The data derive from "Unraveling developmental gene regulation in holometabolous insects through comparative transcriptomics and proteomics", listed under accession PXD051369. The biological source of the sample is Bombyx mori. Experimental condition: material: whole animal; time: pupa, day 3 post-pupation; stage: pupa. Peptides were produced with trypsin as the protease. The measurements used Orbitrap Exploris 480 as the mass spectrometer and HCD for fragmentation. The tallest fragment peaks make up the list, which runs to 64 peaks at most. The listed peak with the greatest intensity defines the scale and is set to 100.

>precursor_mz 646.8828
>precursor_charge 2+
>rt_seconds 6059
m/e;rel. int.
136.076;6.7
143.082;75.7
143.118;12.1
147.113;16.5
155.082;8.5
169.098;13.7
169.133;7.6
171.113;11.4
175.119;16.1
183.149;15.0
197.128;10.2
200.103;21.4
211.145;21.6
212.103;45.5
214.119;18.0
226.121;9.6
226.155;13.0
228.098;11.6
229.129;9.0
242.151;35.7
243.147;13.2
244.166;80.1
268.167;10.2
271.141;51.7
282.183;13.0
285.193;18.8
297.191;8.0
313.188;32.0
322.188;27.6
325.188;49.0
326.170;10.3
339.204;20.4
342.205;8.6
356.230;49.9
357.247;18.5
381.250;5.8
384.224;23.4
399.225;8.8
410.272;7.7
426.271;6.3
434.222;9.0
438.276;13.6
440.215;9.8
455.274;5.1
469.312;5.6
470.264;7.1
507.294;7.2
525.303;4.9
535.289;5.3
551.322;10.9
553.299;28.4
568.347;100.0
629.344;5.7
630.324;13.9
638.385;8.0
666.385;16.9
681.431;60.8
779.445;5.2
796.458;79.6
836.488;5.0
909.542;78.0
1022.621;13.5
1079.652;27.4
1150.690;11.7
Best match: AAAGLLDLPNLPK 99%
Modified residues: none; Elemental formula: C59H101N15O17; Intensity explained: 75%; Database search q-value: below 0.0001
Matched peaks:
y5	568.35
y2	244.17
y7	796.46
y8	909.54
b2	143.08
y6	681.43
b4	271.14
a5	356.23
internal LPN	325.19
internal PN	212.10
internal AGL	242.15
internal AAGL	313.19
y10	1079.65
b5	384.22
internal LP	211.15
internal AAG	200.10
y3	357.25
b3	214.12
y1	147.11
internal LP-CO	183.15
y9	1022.62
a4	243.15
y2-H2O	226.16
internal GL-CO	143.12
y11	1150.69
internal GL	171.11
y5-NH3	551.32
internal DLP	326.17
internal DLPN	440.22
internal GLLD	399.23
internal LLD	342.21
y8++	455.27